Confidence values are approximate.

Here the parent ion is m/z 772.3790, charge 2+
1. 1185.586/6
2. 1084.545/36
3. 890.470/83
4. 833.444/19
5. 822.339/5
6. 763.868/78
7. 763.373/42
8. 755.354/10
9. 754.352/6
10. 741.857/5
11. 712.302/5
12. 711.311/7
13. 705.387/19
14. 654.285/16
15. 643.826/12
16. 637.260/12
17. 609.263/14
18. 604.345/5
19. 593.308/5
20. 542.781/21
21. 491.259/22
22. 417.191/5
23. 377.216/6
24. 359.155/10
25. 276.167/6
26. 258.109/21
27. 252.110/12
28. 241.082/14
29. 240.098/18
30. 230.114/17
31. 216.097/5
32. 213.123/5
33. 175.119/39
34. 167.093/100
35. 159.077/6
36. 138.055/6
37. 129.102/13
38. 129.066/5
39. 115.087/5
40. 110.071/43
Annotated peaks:
175.12: y1 +R
276.17: y2 +T
377.22: y3 +T
491.26: y4 +N
604.35: y5 +I
705.39: y6 +T
833.44: y7 +Q
890.47: y8 +G
1084.55: y9 +H[Carbamidomethyl]
542.78: y9++
1185.59: y10 +T
593.31: y10++
643.83: y11++ +T
258.11: b2 +QE
359.16: b3 +T
654.29: b5 +TH[Carbamidomethyl]
711.31: b6 +G
240.10: b2-H2O
241.08: b2-NH3
637.26: b5-NH3
822.34: b7-NH3
230.11: a2
763.37: precursor-H2O++
763.87: precursor-NH3++
216.10: NT internal
252.11: H[Carbamidomethyl]G internal
110.07: Imm-H
Candidates, best first: {"QETTH[Carbamidomethyl]GQTINTTR": 0.90}
PTMs: carbamidomethylation on H5
Formula: C61H102N22O25
Calculated mass: 1542.7386 Da
Mass error: +3.1 ppm
Matched intensity: 76%
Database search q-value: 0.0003
Protein's organism: Homo sapiens
Measured neutral mass: 1542.743 Da
Order taken from the database: Q1-E2

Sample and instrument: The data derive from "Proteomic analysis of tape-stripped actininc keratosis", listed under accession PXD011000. Sample: Homo sapiens. The sample: material: skin stratum corneum (tape strip); clinical group: actinic keratosis lesion. The digest was prepared with trypsin. Run on Q Exactive, fragmented with HCD.